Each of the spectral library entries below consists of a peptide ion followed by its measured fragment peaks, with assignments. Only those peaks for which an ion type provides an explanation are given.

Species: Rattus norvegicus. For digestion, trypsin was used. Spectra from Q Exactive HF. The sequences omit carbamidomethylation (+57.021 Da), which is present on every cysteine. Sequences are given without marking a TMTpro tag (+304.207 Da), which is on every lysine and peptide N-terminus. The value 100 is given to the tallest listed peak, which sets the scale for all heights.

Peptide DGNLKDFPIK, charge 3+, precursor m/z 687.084
120.081 -- 33 "imm(F)"
305.214 -- 62 "whole tag"
420.242 -- 24 "b1"
451.320 -- 75 "y1"
564.404 -- 15 "y2"
591.306 -- 17 "b3"
661.457 -- 74 "y3"
676.396 -- 8 "a4"
704.390 -- 13 "b4"
808.526 -- 55 "y4"
923.552 -- 17 "y5"
1136.692 -- 13 "b5"
1251.719 -- 100 "b6"
1370.794 -- 14 "a7"
1398.789 -- 43 "b7"
1495.841 -- 12 "b8"
1608.928 -- 10 "b9"
1640.002 -- 17 "y9"
Est. probability: 0.99

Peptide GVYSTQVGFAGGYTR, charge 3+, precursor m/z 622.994
120.081 -- 72 "imm(F)"
136.076 -- 55 "imm(Y)"
158.092 -- 7 "y1-NH3"
175.119 -- 28 "y1"
200.139 -- 34 "internal QV-CO"
212.103 -- 6 "internal TQ-H2O"
228.134 -- 41 "internal QV"
230.113 -- 7 "internal TQ"
259.140 -- 8 "y2-NH3"
305.214 -- 19 "whole tag"
362.237 -- 14 "b1"
433.309 -- 10 "a2"
461.304 -- 67 "b2"
553.273 -- 32 "y5"
596.373 -- 7 "a3"
693.389 -- 33 "b4-H2O"
711.401 -- 35 "b4"
771.379 -- 19 "y7"
794.436 -- 22 "b5-H2O"
812.447 -- 13 "b5"
828.400 -- 100 "y8"
922.498 -- 6 "b6-H2O"
927.469 -- 33 "y9"
940.507 -- 19 "b6"
1055.523 -- 7 "y10"
Est. probability: 0.99

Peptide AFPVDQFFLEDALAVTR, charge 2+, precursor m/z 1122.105
120.081 -- 3 "imm(F)"
175.119 -- 6 "y1"
254.150 -- 1 "internal AVT-H2O"
259.140 -- 2 "y2-NH3"
272.161 -- 2 "internal AVT"
276.167 -- 2 "y2"
300.156 -- 4 "internal DAL"
305.215 -- 7 "whole tag"
348.257 -- 9 "a1"
376.252 -- 35 "b1"
446.272 -- 3 "y4"
495.325 -- 9 "a2"
523.320 -- 36 "b2"
559.356 -- 2 "y5"
587.283 -- 2 "internal PVDQF"
620.373 -- 2 "b3"
630.394 -- 39 "y6"
691.447 -- 2 "a4"
719.442 -- 7 "b4"
734.351 -- 2 "internal PVDQFF"
745.421 -- 9 "y7"
834.468 -- 15 "b5"
874.463 -- 5 "y8"
962.527 -- 8 "b6"
987.547 -- 6 "y9"
1081.604 -- 1 "a7"
1109.596 -- 10 "b7"
1134.617 -- 10 "y10"
1256.667 -- 6 "b8"
1281.684 -- 8 "y11"
1369.749 -- 3 "b9"
1392.720 -- 10 "y12-NH3"
1409.743 -- 37 "y12"
1498.788 -- 2 "b10"
1507.744 -- 2 "y13-NH3"
1524.770 -- 12 "y13"
1613.819 -- 4 "b11"
1623.838 -- 4 "y14"
1720.891 -- 46 "y15"
1867.960 -- 14 "y16"
2243.208 -- 100 "precursor"
Est. probability: 0.99